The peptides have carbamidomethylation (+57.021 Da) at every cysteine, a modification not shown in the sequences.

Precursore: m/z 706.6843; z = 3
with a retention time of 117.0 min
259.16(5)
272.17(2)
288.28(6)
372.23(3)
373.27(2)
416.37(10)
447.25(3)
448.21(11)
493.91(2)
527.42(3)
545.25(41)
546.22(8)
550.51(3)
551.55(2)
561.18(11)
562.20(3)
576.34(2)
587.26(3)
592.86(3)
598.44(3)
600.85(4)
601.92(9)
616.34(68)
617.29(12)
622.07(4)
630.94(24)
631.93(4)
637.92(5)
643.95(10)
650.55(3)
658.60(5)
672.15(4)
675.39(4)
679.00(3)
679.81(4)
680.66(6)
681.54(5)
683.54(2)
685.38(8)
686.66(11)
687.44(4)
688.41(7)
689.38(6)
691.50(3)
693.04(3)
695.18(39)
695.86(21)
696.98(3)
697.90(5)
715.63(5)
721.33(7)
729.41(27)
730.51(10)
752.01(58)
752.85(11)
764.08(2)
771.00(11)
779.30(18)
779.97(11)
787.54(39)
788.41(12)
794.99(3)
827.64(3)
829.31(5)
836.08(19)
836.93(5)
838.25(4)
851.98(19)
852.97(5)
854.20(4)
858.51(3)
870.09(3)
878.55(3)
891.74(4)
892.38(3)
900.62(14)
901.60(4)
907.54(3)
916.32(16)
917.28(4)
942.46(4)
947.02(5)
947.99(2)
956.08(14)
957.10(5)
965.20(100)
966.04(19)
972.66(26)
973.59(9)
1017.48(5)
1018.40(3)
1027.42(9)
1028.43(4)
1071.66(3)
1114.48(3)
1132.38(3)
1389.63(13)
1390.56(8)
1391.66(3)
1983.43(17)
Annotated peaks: 965.20 y16^2+; 616.34 y5; 752.01 b12^2+; 545.25 y4; 787.54 b13^2+; 695.18 b11^2+; 729.41 y6; 972.66 b16^2+; 630.94 b10^2+; 851.98 b14^2+; 836.08 y14^2+; 779.30 y13^2+; 916.32 b7; 900.62 y15^2+; 956.08 y16-H2O^2+; 1389.63 b11; 617.29 y5 iso1; 448.21 b3; 561.18 b4; 416.37 y3; 643.95 y16^3+; 730.51 y6 iso1; 601.92 y10^2+; 546.22 y4 iso1; 1390.56 b11 iso1; 288.28 y2; 658.60 y11^2+; 1017.48 b8; 917.28 b7 iso1; 672.15 b5-NH3; 592.86 y10-H2O^2+; 1132.38 b9; 858.51 y7; 1114.48 b9-H2O; 562.20 b4 iso1; 1018.40 b8 iso1; 493.91 y8^2+
Match: [Acetyl]-M[Oxidation]EEIQNLTDKELAEQLR (high)
Modifications: acetylation on the N-terminus and oxidation on M1
Elemental formula: C88H148N24O34S
Matched intensity: 67%
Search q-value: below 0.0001
Species: Magallana gigas
Precursor neutral mass: 2117.031 Da
Stretches of unproven order: Q5-N6

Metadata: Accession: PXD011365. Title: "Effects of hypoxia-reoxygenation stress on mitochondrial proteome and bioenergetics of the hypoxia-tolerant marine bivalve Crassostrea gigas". Derived from Magallana gigas. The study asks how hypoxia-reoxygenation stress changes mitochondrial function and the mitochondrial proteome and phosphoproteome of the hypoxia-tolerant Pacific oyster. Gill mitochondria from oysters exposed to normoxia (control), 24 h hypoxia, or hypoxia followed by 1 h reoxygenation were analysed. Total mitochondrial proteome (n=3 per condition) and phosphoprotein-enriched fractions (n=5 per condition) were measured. The peptides come from proteins digested with trypsin. Precursors were fragmented using CID. Fragment tolerance: 0.5 m/z.